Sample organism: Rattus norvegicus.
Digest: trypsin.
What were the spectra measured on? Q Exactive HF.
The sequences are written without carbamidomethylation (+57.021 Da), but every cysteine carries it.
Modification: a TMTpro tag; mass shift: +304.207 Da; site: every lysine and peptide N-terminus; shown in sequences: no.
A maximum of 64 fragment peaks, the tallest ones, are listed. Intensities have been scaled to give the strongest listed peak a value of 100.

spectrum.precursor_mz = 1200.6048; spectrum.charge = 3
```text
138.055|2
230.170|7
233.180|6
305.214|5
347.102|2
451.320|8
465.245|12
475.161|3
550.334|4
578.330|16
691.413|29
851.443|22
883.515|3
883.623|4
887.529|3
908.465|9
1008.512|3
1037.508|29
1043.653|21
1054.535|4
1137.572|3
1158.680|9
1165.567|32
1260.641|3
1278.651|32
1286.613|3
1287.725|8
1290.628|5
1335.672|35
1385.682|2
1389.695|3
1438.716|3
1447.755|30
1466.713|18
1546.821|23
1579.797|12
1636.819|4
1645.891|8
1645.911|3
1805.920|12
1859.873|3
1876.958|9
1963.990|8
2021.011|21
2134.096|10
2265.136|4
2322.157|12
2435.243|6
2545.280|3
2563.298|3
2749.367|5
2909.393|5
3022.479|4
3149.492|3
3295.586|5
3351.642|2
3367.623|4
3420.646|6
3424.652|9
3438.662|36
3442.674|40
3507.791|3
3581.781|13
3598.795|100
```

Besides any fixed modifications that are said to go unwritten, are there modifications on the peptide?
No reportable modification.

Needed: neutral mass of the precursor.
Mass (neutral) 3598.793 Da, computed as (m/z − 1.00728) × 3.

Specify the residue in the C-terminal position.
The residue is lysine (K).

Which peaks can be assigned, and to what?
451.320 y1 +K | 883.623 y2 +K | 1043.653 y3 +C | 1158.680 y4 +D | 1287.725 y5 +E | 1447.755 y6 +C | 1546.821 y7 +V | 1645.891 y8 +V | 1805.920 y9 +C | 1876.958 y10 +A | 1963.990 y11 +S | 2021.011 y12 +G | 2134.096 y13 +L | 2265.136 y14 +M | 2322.157 y15 +G | 2435.243 y16 +L | 2563.298 y17 +Q | 2749.367 y19 +GE | 2909.393 y20 +C | 3022.479 y21 +L | 465.245 b1 +C | 578.330 b2 +I | 691.413 b3 +L | 851.443 b4 +C | 908.465 b5 +G | 1037.508 b6 +E | 1165.567 b7 +Q | 1278.651 b8 +L | 1335.672 b9 +G | 1466.713 b10 +M | 1579.797 b11 +L | 1636.819 b12 +G | 3149.492 b22 | 2545.280 y17-H2O | 1260.641 b8-H2O | 550.334 a2 | 1137.572 a7 | 1438.716 a10 | 347.102 internal CGE | 475.161 internal CGEQ | 305.214 intact tag

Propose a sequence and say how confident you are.
CILCGEQLGMLGSACVVCEDCKK [almost certain, 99%]